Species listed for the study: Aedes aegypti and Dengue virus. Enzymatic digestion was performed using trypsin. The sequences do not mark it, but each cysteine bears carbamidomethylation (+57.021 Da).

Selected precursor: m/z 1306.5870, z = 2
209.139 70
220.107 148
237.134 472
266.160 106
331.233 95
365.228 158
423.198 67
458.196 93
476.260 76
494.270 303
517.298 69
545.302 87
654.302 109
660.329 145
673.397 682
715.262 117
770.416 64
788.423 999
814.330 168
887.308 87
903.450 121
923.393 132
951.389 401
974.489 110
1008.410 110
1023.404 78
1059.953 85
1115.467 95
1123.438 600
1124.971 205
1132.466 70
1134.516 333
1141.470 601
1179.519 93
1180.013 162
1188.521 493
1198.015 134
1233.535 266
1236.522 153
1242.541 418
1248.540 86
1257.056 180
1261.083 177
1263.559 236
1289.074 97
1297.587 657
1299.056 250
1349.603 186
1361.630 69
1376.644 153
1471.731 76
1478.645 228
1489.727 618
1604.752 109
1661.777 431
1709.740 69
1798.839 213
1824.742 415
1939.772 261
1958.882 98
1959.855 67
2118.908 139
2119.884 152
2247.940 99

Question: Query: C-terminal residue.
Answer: K (lysine).

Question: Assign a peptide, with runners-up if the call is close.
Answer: VHKECCHGDLLECADDRADLAK
Confidence: confident, 99%

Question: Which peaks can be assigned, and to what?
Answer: 209.139: a2, 237.134: b2, 266.160: int HK, 331.233: y3, 365.228: b3, 423.198: int HGDL, 458.196: int ADDR, 476.260: b4-H2O, 494.270: b4, 517.298: y5, 654.302: b5, 673.397: y6, 770.416: y7-H2O, 788.423: y7, 814.330: b6, 903.450: y8, 923.393: a7, 951.389: b7, 974.489: y9, 1008.410: b8, 1059.953: y18^2+, 1115.467: y19-H2O^2+, 1123.438: b9, 1132.466: b19-H2O^2+, 1134.516: y10, 1141.470: b19^2+, 1179.519: y20-H2O^2+, 1180.013: y20-NH3^2+, 1188.521: y20^2+, 1198.015: b20^2+, 1233.535: b21^2+, 1236.522: b10, 1248.540: y21-NH3^2+, 1257.056: y21^2+, 1263.559: y11, 1297.587: p-H2O^2+, 1349.603: b11, 1376.644: y12, 1471.731: y13-H2O, 1478.645: b12, 1489.727: y13, 1604.752: y14, 1661.777: y15, 1798.839: y16, 1824.742: b15, 1939.772: b16, 1958.882: y17, 2118.908: y18, 2247.940: y19

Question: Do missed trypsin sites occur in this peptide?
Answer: After K3 and R17; 2 in total.